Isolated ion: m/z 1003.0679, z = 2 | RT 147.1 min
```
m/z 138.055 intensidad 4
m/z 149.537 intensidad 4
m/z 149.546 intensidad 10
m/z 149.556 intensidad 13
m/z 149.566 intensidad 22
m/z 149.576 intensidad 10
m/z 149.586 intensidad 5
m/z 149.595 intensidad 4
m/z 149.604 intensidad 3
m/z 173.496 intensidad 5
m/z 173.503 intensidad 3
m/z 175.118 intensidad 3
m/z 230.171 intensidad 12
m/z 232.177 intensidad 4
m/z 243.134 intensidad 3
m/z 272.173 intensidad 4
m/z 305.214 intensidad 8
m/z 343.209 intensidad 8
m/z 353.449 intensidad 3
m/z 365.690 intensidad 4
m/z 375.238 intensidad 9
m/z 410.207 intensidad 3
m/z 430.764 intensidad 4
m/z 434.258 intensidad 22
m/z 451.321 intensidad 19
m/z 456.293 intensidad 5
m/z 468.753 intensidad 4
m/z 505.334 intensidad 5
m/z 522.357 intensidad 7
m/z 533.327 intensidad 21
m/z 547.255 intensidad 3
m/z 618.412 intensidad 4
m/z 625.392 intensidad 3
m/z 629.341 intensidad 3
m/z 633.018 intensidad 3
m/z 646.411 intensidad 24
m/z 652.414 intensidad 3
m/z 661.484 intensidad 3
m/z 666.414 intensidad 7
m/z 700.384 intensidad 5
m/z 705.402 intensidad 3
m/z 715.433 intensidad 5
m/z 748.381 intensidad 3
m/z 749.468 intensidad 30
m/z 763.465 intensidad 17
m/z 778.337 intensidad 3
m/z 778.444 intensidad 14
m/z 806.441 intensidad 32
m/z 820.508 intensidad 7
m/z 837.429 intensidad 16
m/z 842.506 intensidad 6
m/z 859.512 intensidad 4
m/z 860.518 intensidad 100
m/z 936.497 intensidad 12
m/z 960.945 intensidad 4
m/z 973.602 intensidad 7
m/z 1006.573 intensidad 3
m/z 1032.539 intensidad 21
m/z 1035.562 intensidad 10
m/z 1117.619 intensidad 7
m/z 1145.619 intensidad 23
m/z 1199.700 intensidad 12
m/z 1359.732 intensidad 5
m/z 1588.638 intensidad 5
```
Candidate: [TMTpro]-EVLC[Carbamidomethyl]PELPPGSAK[TMTpro]
P(correct): 0.99
Modified residues: a TMTpro tag on the N-terminus, carbamidomethylation on C4 and a TMTpro tag on K13
Formula: C77[13C]14H151N17[15N]4O26S
Theoretical neutral mass: 2004.1211 Da
Matched intensity: 57%
Backbone bonds with an ion: 10 of 12
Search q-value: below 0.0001
Order not shown by the fragments: P5-E6, G10-S11
Peak identities:
- int. EL, 243.134
- tag ion, 305.214
- int. PPGSA, 410.207
- y6^2+, 430.764
- b1, 434.258
- y1, 451.321
- a2, 505.334
- y2, 522.357
- b2, 533.327
- a3, 618.412
- b3, 646.411
- y4, 666.414
- y5, 763.465
- a4, 778.444
- b4, 806.441
- y6-H2O, 842.506
- y6, 860.518
- y7, 973.602
- b6, 1032.539
- b7, 1145.619
- y9, 1199.700
- y10, 1359.732

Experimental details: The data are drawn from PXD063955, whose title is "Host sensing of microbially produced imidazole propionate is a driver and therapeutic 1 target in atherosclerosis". The biological source of the sample is Mus musculus. The proteins underwent trypsin digestion. These are HCD spectra acquired on Orbitrap Fusion.